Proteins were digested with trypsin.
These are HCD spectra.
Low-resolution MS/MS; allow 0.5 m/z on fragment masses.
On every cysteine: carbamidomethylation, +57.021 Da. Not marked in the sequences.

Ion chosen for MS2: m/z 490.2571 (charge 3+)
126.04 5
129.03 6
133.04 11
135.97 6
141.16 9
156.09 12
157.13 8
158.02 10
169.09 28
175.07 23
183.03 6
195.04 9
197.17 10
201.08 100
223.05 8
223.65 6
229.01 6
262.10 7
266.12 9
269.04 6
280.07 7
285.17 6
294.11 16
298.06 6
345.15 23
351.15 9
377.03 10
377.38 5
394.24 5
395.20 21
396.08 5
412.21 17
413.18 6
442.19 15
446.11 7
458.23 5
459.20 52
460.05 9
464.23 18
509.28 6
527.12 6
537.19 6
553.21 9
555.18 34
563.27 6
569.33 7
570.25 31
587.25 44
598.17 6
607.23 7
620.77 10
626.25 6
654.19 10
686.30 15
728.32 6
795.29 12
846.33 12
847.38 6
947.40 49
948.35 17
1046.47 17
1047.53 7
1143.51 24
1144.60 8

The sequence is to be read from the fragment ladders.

Precursor m/z 490.2571 at 3+ works out to 1467.749 Da neutral mass.

y series, reading in from the C-terminus, initial value water plus a proton (19.018):
y1 175.07: +156.05 = R
y3 345.15: +170.08 = a mass that would fit A + V, or G + L/I
y4 459.20: +114.05 = N
y5 587.25: +128.05 = K/Q
y6 686.30: +99.05 = V
y7 846.33: +160.03 = C(+57.02)
y8 947.40: +101.07 = T
y9 1046.47: +99.07 = V
y10 1143.51: +97.04 = P
Gap between the last y ion and the whole peptide (MH+): 325.25 = an unresolved gap

These steps get as far as [325.25 Da]PVTCV(K/Q)N[170.08 Da]R, leaving the gaps open.

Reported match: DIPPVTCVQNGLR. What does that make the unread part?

325.25 Da is DIP, whose residues add up to 325.164.
170.08 Da is GL, whose residues add up to 170.106.
Total: 1467.750 Da calculated, 1467.749 Da from the precursor.

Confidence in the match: 99%
Fragment matches: 158.02 -> y1-17, 175.07 -> y1, 201.08 -> a2, 229.01 -> b2, 294.11 -> y5^2, 298.06 -> a3, 345.15 -> y3, 395.20 -> a4, 442.19 -> y4-17 or b8^2, 459.20 -> y4, 460.05 -> y4 iso1, 569.33 -> y5-18, 570.25 -> y5-17, 587.25 -> y5, 620.77 -> y11^2, 686.30 -> y6, 846.33 -> y7, 847.38 -> y7 iso1, 947.40 -> y8, 948.35 -> y8 iso1, 1046.47 -> y9, 1047.53 -> y9 iso1, 1143.51 -> y10, 1144.60 -> y10 iso1